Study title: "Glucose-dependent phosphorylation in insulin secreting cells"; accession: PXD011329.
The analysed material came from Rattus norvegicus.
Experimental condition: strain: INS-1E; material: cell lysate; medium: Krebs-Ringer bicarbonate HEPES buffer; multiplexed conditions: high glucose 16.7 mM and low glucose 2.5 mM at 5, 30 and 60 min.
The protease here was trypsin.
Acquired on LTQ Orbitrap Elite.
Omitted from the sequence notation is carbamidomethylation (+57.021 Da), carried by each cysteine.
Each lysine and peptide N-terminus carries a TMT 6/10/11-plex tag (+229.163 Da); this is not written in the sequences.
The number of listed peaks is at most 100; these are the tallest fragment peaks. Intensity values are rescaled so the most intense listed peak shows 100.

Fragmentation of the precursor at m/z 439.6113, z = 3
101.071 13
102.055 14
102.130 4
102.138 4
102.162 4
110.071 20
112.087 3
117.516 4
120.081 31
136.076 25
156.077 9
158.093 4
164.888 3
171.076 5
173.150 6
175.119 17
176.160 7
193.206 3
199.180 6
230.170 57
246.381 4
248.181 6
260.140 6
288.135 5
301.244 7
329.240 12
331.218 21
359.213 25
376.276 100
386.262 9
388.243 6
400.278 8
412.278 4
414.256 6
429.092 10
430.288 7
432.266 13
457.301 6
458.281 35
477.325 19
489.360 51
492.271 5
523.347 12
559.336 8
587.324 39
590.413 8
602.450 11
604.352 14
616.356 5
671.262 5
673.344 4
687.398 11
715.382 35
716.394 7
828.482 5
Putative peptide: EVEQLIK, 98%
Calculated monoisotopic mass: 1315.8117 Da | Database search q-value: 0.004 | Protein: Proteasome subunit alpha type-4 (Psma4, P21670) | Location: 232-238 | Order not shown by the fragments: none
Fragment ions: 101.071: imm Q, 102.055: imm E, 230.170: cleaved tag, 331.218: a1, 359.213: b1, 376.276: y1, 430.288: a2, 458.281: b2, 489.360: y2, 587.324: b3, 602.450: y3, 715.382: b4